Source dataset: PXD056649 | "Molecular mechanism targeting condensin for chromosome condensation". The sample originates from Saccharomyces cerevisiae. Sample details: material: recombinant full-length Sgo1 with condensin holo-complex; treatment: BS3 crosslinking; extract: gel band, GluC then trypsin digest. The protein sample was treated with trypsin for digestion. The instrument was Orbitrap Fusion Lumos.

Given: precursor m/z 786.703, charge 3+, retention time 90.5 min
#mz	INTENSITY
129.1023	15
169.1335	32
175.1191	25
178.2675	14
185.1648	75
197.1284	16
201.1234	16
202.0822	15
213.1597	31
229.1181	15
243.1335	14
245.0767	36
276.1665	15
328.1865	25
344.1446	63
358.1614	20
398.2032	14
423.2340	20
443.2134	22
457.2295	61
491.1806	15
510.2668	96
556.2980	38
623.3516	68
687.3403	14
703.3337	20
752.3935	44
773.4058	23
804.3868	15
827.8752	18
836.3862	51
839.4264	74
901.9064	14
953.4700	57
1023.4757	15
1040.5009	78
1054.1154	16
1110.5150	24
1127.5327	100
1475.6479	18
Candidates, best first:
1. VIDEVMPVSNM[Oxidation]SSNSEISFTR (98%)
Matched intensity: 91%; Protein: Shugoshin (SGO1, Q08490); Location: 347-367; Species: Saccharomyces cerevisiae; Neutral mass: 2357.087 Da; Residues whose order the peaks leave open: V1-I2, P7-V8, S9-M11
Ions assigned:
int(PV-28): 169.1335
y1: 175.1191
a2: 185.1648
int(PV): 197.1284
int(IS): 201.1234
int(SN): 202.0822
b2: 213.1597
int(ID): 229.1181
int(EI): 243.1335
int(DE): 245.0767
y2: 276.1665
b3: 328.1865
int(DEV): 344.1446
int(IDE): 358.1614
int(PVSN): 398.2032
y3: 423.2340
b4: 457.2295
y4: 510.2668
b5: 556.2980
y5: 623.3516
b6: 687.3403
y6: 752.3935
y15-64(2+): 804.3868
y15-17(2+): 827.8752
y15(2+): 836.3862
y7: 839.4264
y16(2+): 901.9064
y8: 953.4700
y9-17: 1023.4757
y9: 1040.5009
y10-17: 1110.5150
y10: 1127.5327
y13: 1475.6479